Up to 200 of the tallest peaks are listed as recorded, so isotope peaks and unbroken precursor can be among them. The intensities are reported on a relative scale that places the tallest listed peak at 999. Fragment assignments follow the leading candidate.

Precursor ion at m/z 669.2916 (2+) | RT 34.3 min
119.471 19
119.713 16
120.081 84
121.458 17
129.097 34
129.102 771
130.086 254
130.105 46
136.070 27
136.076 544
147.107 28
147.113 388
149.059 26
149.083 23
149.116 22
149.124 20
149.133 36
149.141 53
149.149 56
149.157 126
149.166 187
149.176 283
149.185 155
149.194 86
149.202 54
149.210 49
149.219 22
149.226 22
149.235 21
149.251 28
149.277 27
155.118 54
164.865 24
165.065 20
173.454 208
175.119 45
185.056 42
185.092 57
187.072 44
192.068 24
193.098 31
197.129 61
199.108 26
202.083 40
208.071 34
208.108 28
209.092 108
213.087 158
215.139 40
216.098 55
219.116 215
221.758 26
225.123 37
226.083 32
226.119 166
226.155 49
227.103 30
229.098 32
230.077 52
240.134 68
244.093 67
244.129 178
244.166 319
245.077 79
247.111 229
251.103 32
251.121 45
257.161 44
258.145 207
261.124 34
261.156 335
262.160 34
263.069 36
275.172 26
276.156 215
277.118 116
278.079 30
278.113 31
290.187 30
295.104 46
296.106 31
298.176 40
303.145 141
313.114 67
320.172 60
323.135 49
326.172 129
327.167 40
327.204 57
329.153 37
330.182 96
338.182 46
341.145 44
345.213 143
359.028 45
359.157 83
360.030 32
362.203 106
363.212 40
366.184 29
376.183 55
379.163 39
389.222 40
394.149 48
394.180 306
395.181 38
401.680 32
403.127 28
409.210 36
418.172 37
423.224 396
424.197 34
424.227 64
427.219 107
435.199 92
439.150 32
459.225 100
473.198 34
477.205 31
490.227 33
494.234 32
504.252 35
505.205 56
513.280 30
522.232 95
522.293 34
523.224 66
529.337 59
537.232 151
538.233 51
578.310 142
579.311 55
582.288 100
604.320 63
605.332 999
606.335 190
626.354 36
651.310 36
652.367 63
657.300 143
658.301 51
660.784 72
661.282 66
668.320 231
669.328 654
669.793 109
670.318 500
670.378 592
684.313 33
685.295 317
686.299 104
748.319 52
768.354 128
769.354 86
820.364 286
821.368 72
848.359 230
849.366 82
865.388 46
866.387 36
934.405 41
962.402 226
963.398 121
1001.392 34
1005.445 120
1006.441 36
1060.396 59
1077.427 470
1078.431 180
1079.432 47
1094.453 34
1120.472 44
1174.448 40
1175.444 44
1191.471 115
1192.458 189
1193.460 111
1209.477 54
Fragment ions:
- y1-H2O, 129.10
- y1-NH3, 130.09
- y1-H2O 13C, 130.11
- imm. Y, 136.08
- y1, 147.11
- y2-NH3, 244.13
- y2, 261.16
- y2 13C, 262.16
- b2-NH3, 303.15
- b2, 320.17
- y3-NH3, 359.16
- y3, 376.18
- b3-NH3, 418.17
- b3, 435.20
- y4-NH3, 473.20
- y4, 490.23
- a4, 494.23
- b4-NH3, 505.21
- b4, 522.23
- a5, 657.30
- a5 13C, 658.30
- p-NH3(2+), 660.78
- p-NH3(2+) 13C, 661.28
- b5, 685.30
- b5 13C, 686.30
- a6, 820.36
- a6 13C, 821.37
- b6, 848.36
- b6 13C, 849.37
- a7, 934.41
- b7, 962.40
- b7 13C, 963.40
- y8-NH3, 1001.39
- b8-NH3, 1060.40
- b8, 1077.43
- b8 13C, 1078.43
- b8 13C2, 1079.43
- b9-NH3, 1174.45
- b9-NH3 13C, 1175.44
- b9, 1191.47
Peptide call: YRDSYYNDNK
How sure: 0.99
Mods: none | Formula: C58H80N16O21 | Error: +0.2 ppm | Bond coverage: 8 of 9 | Protein: DNA ligase (ligA, Q8RI94) | Residues: 41-50 | Neutral mass: 1336.569 Da | Order not shown by the fragments: Y1-R2

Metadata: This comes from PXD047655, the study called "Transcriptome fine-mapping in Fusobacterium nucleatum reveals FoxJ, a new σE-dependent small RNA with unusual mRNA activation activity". The sample was obtained from Fusobacterium nucleatum subsp. nucleatum ATCC 23726. Experimental condition: strain: ATCC 23726; material: cells; genome: NZ_CP028109.1. Proteolysis was carried out with trypsin. The instrument was Orbitrap Fusion, and the fragmentation method was HCD.